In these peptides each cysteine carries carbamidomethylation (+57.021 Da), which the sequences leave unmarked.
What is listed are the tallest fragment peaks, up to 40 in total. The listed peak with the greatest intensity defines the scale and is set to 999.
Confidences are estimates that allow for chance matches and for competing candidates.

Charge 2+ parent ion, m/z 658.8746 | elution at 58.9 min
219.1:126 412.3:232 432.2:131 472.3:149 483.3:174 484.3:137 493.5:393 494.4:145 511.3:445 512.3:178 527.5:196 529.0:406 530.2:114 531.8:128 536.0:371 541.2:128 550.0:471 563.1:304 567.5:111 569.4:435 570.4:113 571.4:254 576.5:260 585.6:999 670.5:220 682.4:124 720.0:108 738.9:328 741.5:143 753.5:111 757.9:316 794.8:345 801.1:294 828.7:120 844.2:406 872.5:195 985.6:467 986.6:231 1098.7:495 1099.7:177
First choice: AKGKALTSDILAE
Certainty: 99%
Formula: C57H101N15O20; Monoisotopic mass: 1315.7347 Da; Mass error: -0.1 ppm; Share of listed intensity explained: 41%; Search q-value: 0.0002; Protein match: Hexokinase-1 (hxk1, Q09756); Location: 468-480; Precursor neutral mass: 1315.735 Da
Annotated peaks:
ion	m/z
y2	219.1
b10 2+	493.5
b11 2+	550.0
b6	569.4
b6 M+1	570.4
b12 2+	585.6
b7	670.5
b9	872.5
b10	985.6
b10 M+1	986.6
b11	1098.7
b11 M+1	1099.7

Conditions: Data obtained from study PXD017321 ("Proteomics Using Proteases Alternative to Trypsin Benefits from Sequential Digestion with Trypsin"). Sampled organism(s): Schizosaccharomyces pombe OY26. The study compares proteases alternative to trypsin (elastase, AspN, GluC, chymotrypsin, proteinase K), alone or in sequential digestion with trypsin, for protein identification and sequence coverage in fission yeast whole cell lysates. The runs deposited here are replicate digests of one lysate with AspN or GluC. Sample conditions: strain: oy26; material: whole cell lysate; extract: in-gel digest with GluC. For digestion, Glu-C was used. Instrument = LTQ Orbitrap Elite; fragmentation = CID. MS2 resolution: low (0.5 m/z tolerance).